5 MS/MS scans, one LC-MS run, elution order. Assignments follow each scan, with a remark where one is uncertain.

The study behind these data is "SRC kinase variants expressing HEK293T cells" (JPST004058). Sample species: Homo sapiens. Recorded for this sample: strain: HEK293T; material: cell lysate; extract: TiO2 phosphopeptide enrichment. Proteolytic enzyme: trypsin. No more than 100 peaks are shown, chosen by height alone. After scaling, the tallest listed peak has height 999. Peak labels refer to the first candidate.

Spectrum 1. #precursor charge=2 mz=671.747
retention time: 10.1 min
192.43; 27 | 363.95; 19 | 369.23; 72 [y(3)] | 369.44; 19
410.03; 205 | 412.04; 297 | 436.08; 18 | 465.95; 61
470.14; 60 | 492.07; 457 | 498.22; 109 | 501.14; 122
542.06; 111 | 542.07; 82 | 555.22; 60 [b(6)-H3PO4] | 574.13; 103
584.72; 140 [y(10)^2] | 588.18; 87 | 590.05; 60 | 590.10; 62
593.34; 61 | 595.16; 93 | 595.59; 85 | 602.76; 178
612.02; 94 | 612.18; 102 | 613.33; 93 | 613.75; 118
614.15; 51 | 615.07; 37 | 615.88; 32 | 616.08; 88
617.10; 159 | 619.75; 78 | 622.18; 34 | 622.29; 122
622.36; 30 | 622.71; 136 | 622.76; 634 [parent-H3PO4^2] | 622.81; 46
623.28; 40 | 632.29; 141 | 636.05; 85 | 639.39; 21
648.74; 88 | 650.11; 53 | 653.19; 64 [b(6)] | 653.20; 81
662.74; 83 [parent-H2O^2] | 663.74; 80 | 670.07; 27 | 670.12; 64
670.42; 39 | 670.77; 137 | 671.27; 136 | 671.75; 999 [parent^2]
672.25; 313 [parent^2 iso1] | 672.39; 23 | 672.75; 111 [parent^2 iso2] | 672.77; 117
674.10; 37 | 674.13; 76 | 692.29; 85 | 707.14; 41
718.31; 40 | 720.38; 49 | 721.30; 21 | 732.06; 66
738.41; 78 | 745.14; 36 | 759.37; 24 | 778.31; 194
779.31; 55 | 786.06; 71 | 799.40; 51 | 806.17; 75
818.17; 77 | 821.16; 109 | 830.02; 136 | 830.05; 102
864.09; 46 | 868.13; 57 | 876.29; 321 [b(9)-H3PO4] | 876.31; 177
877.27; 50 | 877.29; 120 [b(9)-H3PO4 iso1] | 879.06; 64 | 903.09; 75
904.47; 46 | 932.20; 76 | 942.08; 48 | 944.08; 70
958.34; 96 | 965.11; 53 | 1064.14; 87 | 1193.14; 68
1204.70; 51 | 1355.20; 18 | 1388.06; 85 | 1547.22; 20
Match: SSSSHS[Phospho]PGS[Phospho]PPR (favoured, 80%) or none of these (outside chance, 20%)
Observed mass: 1341.479 Da

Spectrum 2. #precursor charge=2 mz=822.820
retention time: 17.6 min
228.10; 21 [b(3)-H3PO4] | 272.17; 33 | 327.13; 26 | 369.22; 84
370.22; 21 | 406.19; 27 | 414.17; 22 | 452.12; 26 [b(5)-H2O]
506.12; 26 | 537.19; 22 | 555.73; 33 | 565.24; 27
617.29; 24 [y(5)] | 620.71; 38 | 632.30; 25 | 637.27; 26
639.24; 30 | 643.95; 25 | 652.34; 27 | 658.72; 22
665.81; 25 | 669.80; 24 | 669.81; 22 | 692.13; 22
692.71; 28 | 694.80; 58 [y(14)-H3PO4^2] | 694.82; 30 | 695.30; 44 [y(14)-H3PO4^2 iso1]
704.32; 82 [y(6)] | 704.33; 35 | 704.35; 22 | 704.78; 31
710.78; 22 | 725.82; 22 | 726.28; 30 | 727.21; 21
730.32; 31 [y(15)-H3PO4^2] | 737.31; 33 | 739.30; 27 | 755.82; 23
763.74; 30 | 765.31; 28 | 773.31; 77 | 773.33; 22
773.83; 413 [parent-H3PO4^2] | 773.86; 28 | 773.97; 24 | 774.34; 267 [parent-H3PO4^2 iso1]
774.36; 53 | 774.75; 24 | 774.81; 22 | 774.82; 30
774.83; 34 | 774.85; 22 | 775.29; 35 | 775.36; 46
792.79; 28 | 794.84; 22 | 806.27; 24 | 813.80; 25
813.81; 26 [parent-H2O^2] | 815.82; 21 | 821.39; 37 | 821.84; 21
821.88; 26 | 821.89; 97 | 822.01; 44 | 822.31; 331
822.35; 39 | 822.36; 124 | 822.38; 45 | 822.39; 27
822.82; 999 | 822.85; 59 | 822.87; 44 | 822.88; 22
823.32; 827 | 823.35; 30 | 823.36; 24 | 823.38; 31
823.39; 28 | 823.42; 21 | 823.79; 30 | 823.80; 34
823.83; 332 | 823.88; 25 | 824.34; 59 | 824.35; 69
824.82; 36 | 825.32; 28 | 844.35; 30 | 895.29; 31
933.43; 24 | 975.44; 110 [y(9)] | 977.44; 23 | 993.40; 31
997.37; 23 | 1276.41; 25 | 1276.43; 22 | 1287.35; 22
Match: SAS[Phospho]SGAEGDVSSEREP (uncertain, 50%) or SASS[Phospho]GAEGDVSSEREP (uncertain, 45%)
Observed mass: 1643.625 Da

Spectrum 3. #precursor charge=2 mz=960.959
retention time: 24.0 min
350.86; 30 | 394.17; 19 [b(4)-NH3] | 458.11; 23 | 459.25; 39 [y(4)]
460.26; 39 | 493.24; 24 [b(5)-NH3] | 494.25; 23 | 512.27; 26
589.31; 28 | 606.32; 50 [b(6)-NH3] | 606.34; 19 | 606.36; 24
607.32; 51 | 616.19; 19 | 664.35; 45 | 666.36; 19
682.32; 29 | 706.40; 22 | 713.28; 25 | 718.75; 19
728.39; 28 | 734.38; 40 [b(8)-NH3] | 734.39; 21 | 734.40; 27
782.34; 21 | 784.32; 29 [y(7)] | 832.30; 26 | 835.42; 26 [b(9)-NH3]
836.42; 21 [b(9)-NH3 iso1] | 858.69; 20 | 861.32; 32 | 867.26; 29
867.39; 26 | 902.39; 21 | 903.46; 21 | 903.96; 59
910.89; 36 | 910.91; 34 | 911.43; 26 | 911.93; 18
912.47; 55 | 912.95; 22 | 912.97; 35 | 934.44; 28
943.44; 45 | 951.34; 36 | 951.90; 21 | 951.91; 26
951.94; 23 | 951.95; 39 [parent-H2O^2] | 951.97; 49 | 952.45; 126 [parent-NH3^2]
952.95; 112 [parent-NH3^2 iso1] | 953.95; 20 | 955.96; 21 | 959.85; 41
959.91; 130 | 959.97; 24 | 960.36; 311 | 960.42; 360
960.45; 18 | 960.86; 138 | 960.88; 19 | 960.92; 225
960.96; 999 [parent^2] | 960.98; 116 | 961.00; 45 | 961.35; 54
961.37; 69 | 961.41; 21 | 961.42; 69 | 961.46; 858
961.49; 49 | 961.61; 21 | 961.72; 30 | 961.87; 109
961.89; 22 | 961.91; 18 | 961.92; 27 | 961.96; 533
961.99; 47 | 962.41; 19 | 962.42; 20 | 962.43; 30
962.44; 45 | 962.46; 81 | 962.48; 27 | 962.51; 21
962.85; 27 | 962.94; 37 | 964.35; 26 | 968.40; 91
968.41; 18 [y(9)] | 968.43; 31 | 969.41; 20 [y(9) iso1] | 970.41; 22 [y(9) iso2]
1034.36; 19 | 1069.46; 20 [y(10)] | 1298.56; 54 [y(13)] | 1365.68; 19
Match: QPGQVIGATTPSTGS[Phospho]PTNK (probable, 90%) or QPGQVIGATTPST[Phospho]GSPTNK (outside chance, 5%)
Theoretical neutral mass: 1919.8990 Da
Observed mass: 1919.903 Da

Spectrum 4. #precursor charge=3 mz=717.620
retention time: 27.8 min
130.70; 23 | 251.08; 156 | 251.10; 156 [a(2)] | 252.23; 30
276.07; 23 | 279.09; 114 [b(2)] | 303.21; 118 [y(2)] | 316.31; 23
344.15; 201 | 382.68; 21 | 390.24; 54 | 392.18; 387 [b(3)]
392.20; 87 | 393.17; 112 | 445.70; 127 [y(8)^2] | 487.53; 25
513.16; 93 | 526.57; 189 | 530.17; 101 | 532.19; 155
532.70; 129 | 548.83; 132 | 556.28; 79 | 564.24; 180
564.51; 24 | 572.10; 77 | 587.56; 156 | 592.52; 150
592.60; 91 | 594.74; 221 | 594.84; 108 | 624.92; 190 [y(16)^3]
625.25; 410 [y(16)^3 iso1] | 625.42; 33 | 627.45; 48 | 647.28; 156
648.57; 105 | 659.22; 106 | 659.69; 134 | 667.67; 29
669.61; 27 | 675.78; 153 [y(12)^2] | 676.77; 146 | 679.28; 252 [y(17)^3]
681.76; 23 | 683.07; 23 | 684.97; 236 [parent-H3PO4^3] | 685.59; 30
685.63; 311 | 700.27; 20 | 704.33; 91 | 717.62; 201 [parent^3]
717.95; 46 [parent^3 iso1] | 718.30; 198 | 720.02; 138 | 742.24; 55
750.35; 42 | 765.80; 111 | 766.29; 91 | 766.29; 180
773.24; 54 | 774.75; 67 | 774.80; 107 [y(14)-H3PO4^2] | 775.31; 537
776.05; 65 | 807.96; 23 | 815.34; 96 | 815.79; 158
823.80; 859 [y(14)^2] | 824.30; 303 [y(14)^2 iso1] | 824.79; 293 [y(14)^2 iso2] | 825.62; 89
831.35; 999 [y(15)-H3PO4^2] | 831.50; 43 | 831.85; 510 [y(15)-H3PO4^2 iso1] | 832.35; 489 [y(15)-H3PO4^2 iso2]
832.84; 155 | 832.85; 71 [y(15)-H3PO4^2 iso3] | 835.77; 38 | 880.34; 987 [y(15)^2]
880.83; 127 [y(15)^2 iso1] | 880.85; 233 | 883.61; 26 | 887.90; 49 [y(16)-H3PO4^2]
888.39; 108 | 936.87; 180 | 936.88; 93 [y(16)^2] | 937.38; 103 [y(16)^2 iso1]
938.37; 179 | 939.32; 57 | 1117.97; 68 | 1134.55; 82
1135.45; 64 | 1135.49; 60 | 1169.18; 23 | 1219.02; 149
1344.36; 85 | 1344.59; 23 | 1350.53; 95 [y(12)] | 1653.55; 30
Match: DYLLS[Phospho]ESEDEGDNDGERK (probable, 90%)
Theoretical neutral mass: 2149.8325 Da
Observed mass: 2149.838 Da

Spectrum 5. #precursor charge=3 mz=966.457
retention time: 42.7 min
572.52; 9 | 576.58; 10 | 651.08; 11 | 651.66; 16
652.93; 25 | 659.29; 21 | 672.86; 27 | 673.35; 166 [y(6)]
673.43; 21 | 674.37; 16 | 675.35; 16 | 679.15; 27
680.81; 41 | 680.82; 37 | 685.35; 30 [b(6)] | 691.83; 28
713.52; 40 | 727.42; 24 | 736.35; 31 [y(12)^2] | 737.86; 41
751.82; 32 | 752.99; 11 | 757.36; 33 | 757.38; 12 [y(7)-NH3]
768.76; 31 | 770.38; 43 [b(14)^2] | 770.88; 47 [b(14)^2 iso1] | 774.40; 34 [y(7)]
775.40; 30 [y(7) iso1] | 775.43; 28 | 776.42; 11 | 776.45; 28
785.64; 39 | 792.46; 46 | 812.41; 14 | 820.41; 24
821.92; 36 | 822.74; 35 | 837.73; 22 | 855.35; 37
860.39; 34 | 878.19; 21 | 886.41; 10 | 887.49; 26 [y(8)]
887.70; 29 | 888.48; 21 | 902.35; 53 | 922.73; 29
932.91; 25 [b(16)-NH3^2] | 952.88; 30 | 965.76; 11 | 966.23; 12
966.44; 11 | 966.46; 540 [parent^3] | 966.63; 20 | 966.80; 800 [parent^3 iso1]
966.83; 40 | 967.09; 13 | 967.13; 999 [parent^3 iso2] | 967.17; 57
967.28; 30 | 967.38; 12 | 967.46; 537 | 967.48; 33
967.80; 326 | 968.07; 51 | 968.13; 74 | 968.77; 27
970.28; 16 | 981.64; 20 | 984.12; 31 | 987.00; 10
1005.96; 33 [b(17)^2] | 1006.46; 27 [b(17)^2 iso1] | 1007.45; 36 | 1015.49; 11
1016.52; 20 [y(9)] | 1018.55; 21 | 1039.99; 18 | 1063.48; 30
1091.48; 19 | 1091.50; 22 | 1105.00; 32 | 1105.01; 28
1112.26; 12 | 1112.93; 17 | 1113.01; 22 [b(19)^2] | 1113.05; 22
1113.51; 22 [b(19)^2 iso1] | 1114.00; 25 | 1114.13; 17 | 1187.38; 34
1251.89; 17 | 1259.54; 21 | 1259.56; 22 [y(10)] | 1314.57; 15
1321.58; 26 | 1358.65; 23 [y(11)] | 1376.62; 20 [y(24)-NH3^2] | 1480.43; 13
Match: KKPEDSPSDDDVLIVY[Phospho]ELTPTAEQK (probable, 90%)
Theoretical neutral mass: 2896.3631 Da
Observed mass: 2896.349 Da